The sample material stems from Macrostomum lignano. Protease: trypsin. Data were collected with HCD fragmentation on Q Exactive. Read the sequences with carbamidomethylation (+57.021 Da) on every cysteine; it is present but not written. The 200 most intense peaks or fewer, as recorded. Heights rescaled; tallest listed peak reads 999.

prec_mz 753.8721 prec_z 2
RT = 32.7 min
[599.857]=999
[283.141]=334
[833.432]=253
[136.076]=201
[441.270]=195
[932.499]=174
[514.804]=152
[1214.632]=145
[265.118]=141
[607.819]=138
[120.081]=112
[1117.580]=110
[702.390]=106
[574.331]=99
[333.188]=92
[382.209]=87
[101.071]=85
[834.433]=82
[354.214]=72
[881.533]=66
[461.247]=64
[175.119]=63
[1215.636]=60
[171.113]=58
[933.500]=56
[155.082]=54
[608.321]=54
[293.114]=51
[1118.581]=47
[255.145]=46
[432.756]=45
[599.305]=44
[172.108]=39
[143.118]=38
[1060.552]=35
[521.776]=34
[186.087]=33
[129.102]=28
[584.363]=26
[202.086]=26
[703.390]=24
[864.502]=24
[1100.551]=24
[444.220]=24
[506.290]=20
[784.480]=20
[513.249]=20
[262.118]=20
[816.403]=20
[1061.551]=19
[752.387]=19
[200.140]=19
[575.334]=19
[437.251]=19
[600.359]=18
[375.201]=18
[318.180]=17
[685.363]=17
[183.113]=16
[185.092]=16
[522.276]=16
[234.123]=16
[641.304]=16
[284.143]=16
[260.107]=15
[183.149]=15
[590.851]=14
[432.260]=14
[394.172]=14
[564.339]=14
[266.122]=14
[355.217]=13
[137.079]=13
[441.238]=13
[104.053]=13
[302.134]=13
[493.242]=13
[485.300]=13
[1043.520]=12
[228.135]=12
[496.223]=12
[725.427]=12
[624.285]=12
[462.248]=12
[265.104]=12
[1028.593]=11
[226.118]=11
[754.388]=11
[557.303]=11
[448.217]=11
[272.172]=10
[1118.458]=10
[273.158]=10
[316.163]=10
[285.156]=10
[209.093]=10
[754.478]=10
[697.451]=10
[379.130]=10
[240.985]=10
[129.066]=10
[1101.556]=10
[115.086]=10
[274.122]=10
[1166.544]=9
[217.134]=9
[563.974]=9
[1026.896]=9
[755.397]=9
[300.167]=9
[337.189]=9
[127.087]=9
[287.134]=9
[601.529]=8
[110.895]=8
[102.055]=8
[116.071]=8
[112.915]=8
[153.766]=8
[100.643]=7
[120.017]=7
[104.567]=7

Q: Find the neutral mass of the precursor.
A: The value is 1505.730 Da, the product of (m/z − 1.00728) and 2.

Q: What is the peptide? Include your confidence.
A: YEPGQVMQLQGTR
Certainty: 0.99

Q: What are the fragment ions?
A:
101.071  imm Q
102.055  imm E
104.053  imm M
136.076  imm Y
137.079  imm Y+i
175.119  y1
265.118  a2
266.122  a2+i
283.141  int PGQ
284.143  int PGQ+i
285.156  int GQV
287.134  int QGT
293.114  b2
316.163  y3-NH3
333.188  y3
382.209  int PGQV
444.220  y4-NH3
461.247  y4
462.248  y4+i
513.249  int PGQVM
521.776  y9-H2O(2+)
522.276  y9-H2O(2+)+i
557.303  y5-NH3
574.331  y5
575.334  y5+i
599.305  y11-NH3(2+)
607.819  y11(2+)
608.321  y11(2+)+i
641.304  int PGQVMQ
685.363  y6-NH3
702.390  y6
703.390  y6+i
816.403  y7-NH3
833.432  y7
834.433  y7+i
932.499  y8
933.500  y8+i
1060.552  y9
1061.551  y9+i
1100.551  y10-NH3
1101.556  y10-NH3+i
1117.580  y10
1118.581  y10+i
1214.632  y11
1215.636  y11+i

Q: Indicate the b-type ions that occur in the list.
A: b2.

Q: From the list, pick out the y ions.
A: y1, y3, y4, y5, y6, y7, y8, y9, y10 and y11.

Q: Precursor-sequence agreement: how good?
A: The error is 0.0 ppm relative to the theoretical m/z of 753.8721.

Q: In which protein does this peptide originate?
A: Uncharacterized protein (BOX15_Mlig010735g2, A0A267H4Y3), residues 122 to 134; the same sequence is also encoded elsewhere (other genes: 2).